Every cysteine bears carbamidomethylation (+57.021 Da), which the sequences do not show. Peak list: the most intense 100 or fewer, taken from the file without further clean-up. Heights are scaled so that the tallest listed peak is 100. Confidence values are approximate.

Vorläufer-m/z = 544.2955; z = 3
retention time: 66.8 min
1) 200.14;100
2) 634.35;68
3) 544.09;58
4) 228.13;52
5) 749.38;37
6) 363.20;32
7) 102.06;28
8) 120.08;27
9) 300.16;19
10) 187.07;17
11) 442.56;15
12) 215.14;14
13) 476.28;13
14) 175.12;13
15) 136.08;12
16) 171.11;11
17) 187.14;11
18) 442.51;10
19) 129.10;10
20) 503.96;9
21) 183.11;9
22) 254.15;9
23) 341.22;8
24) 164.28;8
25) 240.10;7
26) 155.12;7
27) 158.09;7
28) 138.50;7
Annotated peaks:
mz,ion
175.12,y1
363.20,y3
476.28,y4
634.35,y6
749.38,y7
228.13,b2
341.22,b3
158.09,y1-NH3
200.14,a2
171.11,IG internal
187.07,GE internal
187.14,TL-CO internal
215.14,TL internal
300.16,IGE internal
102.06,imm. E
Interpretation: NIIGELELDGTLTSR 99%
Modified residues: none | Elemental formula: C69H119N19O26 | Explained intensity: 70% | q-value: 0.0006 | Precursor neutral mass: 1629.865 Da | Order not shown by the fragments: N1-I2, G4-L8, G10-T11, T13-S14

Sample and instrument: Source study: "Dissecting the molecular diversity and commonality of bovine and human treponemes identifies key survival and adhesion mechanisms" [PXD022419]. The sample: material: cell pellet. Proteolysis was carried out with trypsin. Tandem mass spectra were obtained on Q Exactive.